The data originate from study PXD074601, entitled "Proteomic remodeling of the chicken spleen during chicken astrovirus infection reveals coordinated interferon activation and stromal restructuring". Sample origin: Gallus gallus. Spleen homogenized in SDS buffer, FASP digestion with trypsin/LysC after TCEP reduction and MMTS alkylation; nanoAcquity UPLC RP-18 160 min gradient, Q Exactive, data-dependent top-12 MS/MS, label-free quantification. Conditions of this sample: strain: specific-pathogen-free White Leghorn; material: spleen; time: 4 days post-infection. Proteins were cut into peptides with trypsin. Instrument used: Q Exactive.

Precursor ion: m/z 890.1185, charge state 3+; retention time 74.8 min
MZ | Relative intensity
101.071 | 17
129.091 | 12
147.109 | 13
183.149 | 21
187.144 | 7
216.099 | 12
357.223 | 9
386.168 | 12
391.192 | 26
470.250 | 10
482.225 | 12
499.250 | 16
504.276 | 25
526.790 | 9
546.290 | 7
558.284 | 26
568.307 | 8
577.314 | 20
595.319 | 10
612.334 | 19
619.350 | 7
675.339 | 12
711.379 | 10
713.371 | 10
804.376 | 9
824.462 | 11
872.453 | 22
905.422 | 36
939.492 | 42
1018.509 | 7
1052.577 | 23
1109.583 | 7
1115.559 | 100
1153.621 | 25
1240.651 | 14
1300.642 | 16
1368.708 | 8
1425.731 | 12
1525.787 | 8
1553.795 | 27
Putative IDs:
1. VTRPQELDLTSQGQPITEEEQAAK, confident
Mods: none
Theoretical neutral mass: 2667.3352 Da
Error: -0.6 ppm
Matched intensity: 69%
Cleavages seen: 15 of 23
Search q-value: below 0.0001
Protein match: Ras association (RalGDS/AF-6) and pleckstrin homology domains 1 (RAPH1, A0A8V0ZLF5)
Position in protein: 231-254
Taxon: Gallus gallus
Measured neutral mass: 2667.334 Da
Residues the ladder does not order: V1-R3, P4-E6, E20-K24
Marked peaks:
Q immonium 101.071
int. SQ 216.099
b_3 357.223
b_8²⁺ 470.250
b_9²⁺ 526.790
y_5 546.290
y_10²⁺ 558.284
b_10-H2O²⁺ 568.307
b_10²⁺ 577.314
y_6 675.339
b_6 711.379
b_13²⁺ 713.371
y_7 804.376
b_7 824.462
y_8 905.422
b_8 939.492
y_9 1018.509
b_9 1052.577
y_10 1115.559
b_10 1153.621
b_11 1240.651
y_12 1300.642
b_12 1368.708
b_13 1425.731
b_14 1553.795